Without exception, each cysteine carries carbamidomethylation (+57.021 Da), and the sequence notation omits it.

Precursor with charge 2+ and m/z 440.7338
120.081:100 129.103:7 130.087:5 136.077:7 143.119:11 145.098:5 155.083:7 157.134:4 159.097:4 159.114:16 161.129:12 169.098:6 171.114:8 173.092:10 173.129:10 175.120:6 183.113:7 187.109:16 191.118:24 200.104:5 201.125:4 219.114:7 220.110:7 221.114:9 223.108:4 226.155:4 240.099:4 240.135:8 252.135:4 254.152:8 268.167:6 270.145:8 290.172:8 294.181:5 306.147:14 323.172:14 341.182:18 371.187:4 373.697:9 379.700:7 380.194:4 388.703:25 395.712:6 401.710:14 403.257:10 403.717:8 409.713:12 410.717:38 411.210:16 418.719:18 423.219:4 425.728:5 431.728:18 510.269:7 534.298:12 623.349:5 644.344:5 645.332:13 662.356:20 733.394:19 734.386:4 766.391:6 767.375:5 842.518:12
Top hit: FAQMLE[+14.0157]K
Estimated probability: 0.60
Not ruled out: FAQMLEK[+14.0157] (0.30)
Protein's organism: Homo sapiens
Observed mass: 879.453 Da
Assigned peaks (best match): imm(F) (120.081) | y1-H2O (129.103) | y1-NH3 (130.087) | a2 (191.118) | b2 (219.114) | y2 (290.172) | y5-NH3²⁺ (323.172) | y3 (403.257) | precursor-H2O²⁺ (431.728) | y4 (534.298) | y5-H2O (644.344) | y5-NH3 (645.332) | y5 (662.356) | y6 (733.394)

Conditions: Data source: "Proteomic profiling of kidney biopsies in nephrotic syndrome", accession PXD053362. This one is from Homo sapiens. Recorded for this sample: material: laser-microdissected kidney biopsy tissue (FFPE); clinical group: idiopathic nephrotic syndrome. The digesting enzyme was trypsin. Acquired on Orbitrap Exploris 480 with HCD.